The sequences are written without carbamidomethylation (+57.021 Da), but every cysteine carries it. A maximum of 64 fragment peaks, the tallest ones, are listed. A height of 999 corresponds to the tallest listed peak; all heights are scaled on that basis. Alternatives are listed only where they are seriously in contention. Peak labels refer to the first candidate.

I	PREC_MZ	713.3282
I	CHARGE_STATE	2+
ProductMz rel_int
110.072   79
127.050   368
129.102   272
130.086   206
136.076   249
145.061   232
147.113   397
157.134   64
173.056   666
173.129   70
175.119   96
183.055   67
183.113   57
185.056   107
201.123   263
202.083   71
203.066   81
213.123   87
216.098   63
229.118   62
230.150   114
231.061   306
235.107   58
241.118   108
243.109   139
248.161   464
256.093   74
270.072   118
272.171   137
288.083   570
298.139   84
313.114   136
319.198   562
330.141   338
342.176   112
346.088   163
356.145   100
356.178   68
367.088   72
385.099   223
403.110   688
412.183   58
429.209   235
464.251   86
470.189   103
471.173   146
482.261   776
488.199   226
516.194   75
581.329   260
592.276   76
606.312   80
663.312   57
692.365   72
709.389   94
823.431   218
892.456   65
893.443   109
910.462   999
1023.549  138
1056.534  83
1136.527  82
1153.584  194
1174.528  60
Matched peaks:
- 147.113: y1
- 248.161: y2
- 319.198: y3
- 482.261: y4
- 581.329: y5
- 709.389: y6
- 823.431: y7
- 910.462: y8
- 1023.549: y9
- 173.056: b2
- 288.083: b3
- 403.110: b4
- 516.194: b5
- 129.102: y1-H2O
- 130.086: y1-NH3
- 230.150: y2-H2O
- 464.251: y4-H2O
- 692.365: y6-NH3
- 892.456: y8-H2O
- 893.443: y8-NH3
- 270.072: b3-H2O
- 385.099: b4-H2O
- 145.061: a2
- 488.199: a5
- 173.129: IS-CO internal
- 183.113: IS-H2O internal
- 201.123: IS internal
- 202.083: SN internal
- 203.066: DD-CO internal
- 229.118: DI internal
- 231.061: DD internal
- 235.107: YA internal
- 243.109: NQ internal
- 330.141: SNQ internal
- 342.176: NQV internal
- 346.088: DDD internal
- 429.209: SNQV internal
- 136.076: Y immonium
Potential peptides:
1. GDDDISNQVYATK, probability 99%
Formula: C59H92N16O25; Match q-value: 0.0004; Order not shown by the fragments: G1-D2

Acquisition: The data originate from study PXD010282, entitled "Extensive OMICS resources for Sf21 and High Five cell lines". The study's record names Spodoptera frugiperda and Trichoplusia ni. Conditions of this sample: strain: Sf21; material: cells; extract: tryptic peptides, high pH reversed-phase prefractionated; method: MaxQuant Andromeda peak list, HCD FTMS. Proteins were proteolysed with trypsin. Multiply charged fragments may be listed at their singly charged m/z, since the data were charge-deconvoluted.